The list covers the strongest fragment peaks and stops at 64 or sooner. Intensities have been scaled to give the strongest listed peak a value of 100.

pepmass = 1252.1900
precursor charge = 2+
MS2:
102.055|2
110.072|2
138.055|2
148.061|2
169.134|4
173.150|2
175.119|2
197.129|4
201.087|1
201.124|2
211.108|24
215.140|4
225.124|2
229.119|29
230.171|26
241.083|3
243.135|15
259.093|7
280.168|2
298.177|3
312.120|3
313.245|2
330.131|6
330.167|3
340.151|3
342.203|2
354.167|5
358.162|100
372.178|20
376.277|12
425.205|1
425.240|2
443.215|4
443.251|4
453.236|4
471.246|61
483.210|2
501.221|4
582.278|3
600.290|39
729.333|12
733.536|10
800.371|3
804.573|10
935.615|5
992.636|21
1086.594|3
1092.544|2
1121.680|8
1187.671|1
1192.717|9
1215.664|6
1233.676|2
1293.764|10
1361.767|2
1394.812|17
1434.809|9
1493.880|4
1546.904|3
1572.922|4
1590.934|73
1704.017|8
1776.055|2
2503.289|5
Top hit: (ac)-SVELEEALPVTTAEGMAK(tmt)K(tmt)
Assignment confidence: confident, 99%
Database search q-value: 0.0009 | Taxon: Homo sapiens | Observed mass: 2502.365 Da | Order not shown by the fragments: none
Peak identities:
y1: 376.277
y2: 733.536
y3: 804.573
y4: 935.615
y5: 992.636
y6: 1121.680
y7: 1192.717
y8: 1293.764
y9: 1394.812
y10: 1493.880
y11: 1590.934
y12: 1704.017
y18++: 1187.671
b2: 229.119
b3: 358.162
b4: 471.246
b5: 600.290
b6: 729.333
b7: 800.371
y11-H2O: 1572.922
b2-H2O: 211.108
b3-H2O: 340.151
b4-H2O: 453.236
b5-H2O: 582.278
a1: 102.055
a2: 201.124
a3: 330.167
a4: 443.251
int(PV-CO): 169.134
int(PV): 197.129
int(EA): 201.087
int(EL-CO): 215.140
int(EL-H2O): 225.124
int(EE-H2O): 241.083
int(EL): 243.135
int(EE): 259.093
int(PVT-H2O): 280.168
int(PVT): 298.177
int(EEA-H2O): 312.120
int(EEA): 330.131
int(VEL): 342.203
int(ELE-H2O): 354.167
int(ELE): 372.178
int(LEEA): 443.215
int(ELEE): 501.221
intact tag: 230.171

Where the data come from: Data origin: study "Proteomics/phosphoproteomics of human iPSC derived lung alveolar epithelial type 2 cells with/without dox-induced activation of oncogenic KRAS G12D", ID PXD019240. Origin (species): Homo sapiens. The sample: strain: iPSC line with NKX2-1 GFP and SFTPC tdTomato reporters; material: iPSC-derived alveolar epithelial type 2 cells; genotype: doxycycline-inducible KRAS G12D in AAVS1; extract: whole proteome; tmt mix: doxycycline vs vehicle. Digestion of the proteins employed trypsin. Instrument: Q Exactive HF-X. Fragments with a clear isotope pattern were recalculated as singly charged ions.